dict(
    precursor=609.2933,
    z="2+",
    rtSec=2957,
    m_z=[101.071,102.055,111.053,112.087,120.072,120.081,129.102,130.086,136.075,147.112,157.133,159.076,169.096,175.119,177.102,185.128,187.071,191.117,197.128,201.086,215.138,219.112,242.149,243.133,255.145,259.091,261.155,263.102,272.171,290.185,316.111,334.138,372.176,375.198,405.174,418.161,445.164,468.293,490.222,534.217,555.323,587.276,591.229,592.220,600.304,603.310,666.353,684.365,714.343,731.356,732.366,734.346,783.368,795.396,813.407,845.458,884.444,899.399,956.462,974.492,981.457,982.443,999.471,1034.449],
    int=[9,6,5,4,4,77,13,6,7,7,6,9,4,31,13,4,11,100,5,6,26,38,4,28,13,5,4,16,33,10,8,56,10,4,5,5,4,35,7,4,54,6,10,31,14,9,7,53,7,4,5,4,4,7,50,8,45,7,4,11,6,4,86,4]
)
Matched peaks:
175.119 → y1
272.171 → y2
468.293 → y4
555.323 → y5
684.365 → y6
813.407 → y7
884.444 → y8
999.471 → y9
219.112 → b2
334.138 → b3
405.174 → b4
534.217 → b5
255.145 → y2-NH3
666.353 → y6-H2O
795.396 → y7-H2O
981.457 → y9-H2O
982.443 → y9-NH3
191.117 → a2
159.076 → DA-CO internal
187.071 → DA internal
197.128 → PV internal
201.086 → AE internal
259.091 → EE internal
263.102 → FD internal
316.111 → DAE internal
102.055 → Imm-E
112.087 → Imm-R-NH3
120.081 → Imm-F
Rank 1: AFDAEESPVPR (99%)
Modifications: none
Calculated monoisotopic mass: 1216.5724 Da
Matched intensity: 72%
Protein: LysM domain-containing protein (AXG93_4448s1050, A0A176VD03)
Position in protein: 370-380
Observed mass: 1216.572 Da
Stretches of unproven order: A1-F2, P8-V9
Probable co-eluting peptide: ALGDQFPEGER (2+, m/z 609.79): b2 185.128, b3 242.149, y4 490.222, y5 587.276, y6 734.346, y9 1034.449

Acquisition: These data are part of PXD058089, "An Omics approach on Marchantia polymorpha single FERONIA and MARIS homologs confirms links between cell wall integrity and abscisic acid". Organism(s): Marchantia polymorpha. Recorded for this sample: run type: fraction series; material: thallus with rhizoids; pooled conditions: Tak-1, Tak-2, Mpfer-1, Mpmri-1; extract: strong cation exchange fractionation; fraction: SCX fraction 5. Digestion protease: trypsin. Acquisition details: instrument Q Exactive Plus, fragmentation HCD.